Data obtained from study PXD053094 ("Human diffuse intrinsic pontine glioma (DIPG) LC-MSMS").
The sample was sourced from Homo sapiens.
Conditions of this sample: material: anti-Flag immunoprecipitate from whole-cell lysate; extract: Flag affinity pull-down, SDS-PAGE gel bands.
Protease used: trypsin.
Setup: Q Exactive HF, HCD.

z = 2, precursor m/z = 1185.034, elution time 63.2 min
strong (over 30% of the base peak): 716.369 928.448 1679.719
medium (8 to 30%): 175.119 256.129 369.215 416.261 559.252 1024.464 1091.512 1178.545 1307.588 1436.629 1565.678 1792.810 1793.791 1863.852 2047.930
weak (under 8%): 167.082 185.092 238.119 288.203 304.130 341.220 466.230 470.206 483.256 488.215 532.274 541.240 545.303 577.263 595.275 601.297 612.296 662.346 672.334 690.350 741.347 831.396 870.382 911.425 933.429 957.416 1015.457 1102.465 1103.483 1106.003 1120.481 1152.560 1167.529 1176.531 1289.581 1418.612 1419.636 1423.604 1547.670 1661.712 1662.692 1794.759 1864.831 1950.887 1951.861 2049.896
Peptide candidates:
#1 ASYPSAINEEESYPDGNEGAIR (99%)
Molecular formula: C100H149N27O40
Theoretical neutral mass: 2368.0455 Da
Explained intensity: 83%
Backbone bonds with an ion: 18 of 21
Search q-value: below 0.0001
From protein: Guanine nucleotide exchange protein SMCR8 (SMCR8, Q8TEV9)
Measured neutral mass: 2368.053 Da
Ions assigned: 167.08: PS-H2O internal; 175.12: y1; 185.09: PS internal; 238.12: PSA-H2O internal; 256.13: PSA internal; 288.20: y2; 304.13: b3-H2O; 369.22: PSAI internal; 416.26: y4; 483.26: PSAIN internal; 488.22: b5-H2O; 545.30: y5; 559.25: b6-H2O; 577.26: b6; 612.30: PSAINE internal; 672.33: b7-H2O; 690.35: b7; 716.37: y7; 831.40: y8; 911.43: y9-NH3; 928.45: y9; 933.43: b9; 1015.46: y19-H2O++; 1024.46: y19++; 1091.51: y10; 1106.00: y20++; 1176.53: p-NH3++; 1178.55: y11; 1289.58: y12-H2O; 1307.59: y12; 1418.61: y13-H2O; 1423.60: b13-H2O; 1436.63: y13; 1547.67: y14-H2O; 1565.68: y14; 1661.71: y15-H2O; 1662.69: y15-NH3; 1679.72: y15; 1792.81: y16; 1863.85: y17; 1950.89: y18; 2047.93: y19